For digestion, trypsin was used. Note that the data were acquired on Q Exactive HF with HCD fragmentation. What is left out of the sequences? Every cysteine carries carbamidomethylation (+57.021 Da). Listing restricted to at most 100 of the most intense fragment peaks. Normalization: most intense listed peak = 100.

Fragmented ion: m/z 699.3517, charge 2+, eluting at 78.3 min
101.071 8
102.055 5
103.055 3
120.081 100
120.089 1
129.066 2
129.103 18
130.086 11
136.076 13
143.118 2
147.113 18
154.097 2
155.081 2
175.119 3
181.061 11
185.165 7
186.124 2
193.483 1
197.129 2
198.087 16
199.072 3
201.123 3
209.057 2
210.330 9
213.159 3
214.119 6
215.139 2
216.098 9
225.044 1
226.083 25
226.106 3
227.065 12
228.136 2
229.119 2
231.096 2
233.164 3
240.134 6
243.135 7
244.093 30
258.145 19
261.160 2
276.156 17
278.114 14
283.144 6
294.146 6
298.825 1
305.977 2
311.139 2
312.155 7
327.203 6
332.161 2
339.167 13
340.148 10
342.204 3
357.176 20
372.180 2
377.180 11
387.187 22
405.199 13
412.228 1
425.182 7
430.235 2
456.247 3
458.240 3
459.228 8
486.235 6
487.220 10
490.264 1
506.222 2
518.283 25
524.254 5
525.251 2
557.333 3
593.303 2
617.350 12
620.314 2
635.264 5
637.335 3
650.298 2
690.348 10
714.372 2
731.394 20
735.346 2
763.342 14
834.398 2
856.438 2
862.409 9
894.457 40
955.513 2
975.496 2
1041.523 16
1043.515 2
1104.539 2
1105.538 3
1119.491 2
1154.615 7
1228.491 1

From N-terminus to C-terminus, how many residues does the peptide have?
11 residues long.

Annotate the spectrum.
y1 +K at 147.113, y2 +E at 276.156, y3 +E at 405.199, y4 +L at 518.283, y5 +V at 617.350, y6 +N at 731.394, y7 +Y at 894.457, y8 +F at 1041.523, y9 +L at 1154.615, b2 +QD at 244.093, b3 +L at 357.176, y1-H2O at 129.103, y1-NH3 at 130.086, y2-H2O at 258.145, y3-H2O at 387.187, y6-NH3 at 714.372, b2-H2O at 226.083, b2-NH3 at 227.065, b3-H2O at 339.167, b3-NH3 at 340.148, b4-H2O at 486.235, b4-NH3 at 487.220, b6-H2O at 763.342, b7-H2O at 862.409, b8-H2O at 975.496, b9-H2O at 1104.539, a1 at 101.071, a2 at 216.098, precursor-H2O++ at 690.348, internal VL-CO at 185.165, internal NV-CO at 186.124, internal DL-CO at 201.123, internal VL at 213.159, internal NV at 214.119, internal LE-CO at 215.139, internal DL at 229.119, internal LF-CO at 233.164, internal LE at 243.135, internal LF at 261.160, internal YN at 278.114, internal FY-CO at 283.144, internal FY at 311.139, internal NVL at 327.203, internal VLE at 342.204, internal YNV at 377.180, internal FYN at 425.182, internal NVLE at 456.247, internal YNVL at 490.264, internal FYNV at 524.254, imm E at 102.055, imm F at 120.081, imm Y at 136.076, b9-H2O iso1 at 1105.538

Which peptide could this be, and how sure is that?
QDLFYNVLEEK (0.99)